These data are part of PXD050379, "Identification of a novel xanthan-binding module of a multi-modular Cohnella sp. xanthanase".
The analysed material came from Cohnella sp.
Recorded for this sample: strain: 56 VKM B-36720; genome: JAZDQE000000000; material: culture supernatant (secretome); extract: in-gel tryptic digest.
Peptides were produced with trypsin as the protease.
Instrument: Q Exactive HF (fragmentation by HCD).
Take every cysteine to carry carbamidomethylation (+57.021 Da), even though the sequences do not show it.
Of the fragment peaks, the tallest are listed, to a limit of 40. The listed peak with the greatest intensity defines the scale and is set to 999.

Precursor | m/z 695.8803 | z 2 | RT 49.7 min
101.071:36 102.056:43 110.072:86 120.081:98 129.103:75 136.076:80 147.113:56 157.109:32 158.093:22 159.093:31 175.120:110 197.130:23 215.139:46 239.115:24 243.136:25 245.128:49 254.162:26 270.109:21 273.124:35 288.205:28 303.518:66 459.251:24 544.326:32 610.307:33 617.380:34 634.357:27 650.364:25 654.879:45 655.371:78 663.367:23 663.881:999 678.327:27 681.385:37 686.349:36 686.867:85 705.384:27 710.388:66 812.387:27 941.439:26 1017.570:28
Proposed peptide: RPELVDM(+15.99)VIFR (90%)
Mods: oxidation on M7; Theoretical neutral mass: 1389.7439 Da; Precursor mass error: +1.6 ppm; Matched intensity: 58%; Backbone bonds with an ion: 3 of 10; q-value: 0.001; Measured neutral mass: 1389.746 Da; Order not shown by the fragments: R1-P2, E3-D6, M7-F10
Peak identities:
imm E	102.056
imm F	120.081
y1-H2O	157.109
y1-NH3	158.093
y1	175.120
b2	254.162
y5-CH4SO	617.380
p-CH4SO++	663.881
y5	681.385
p-H2O++	686.867
b6	710.388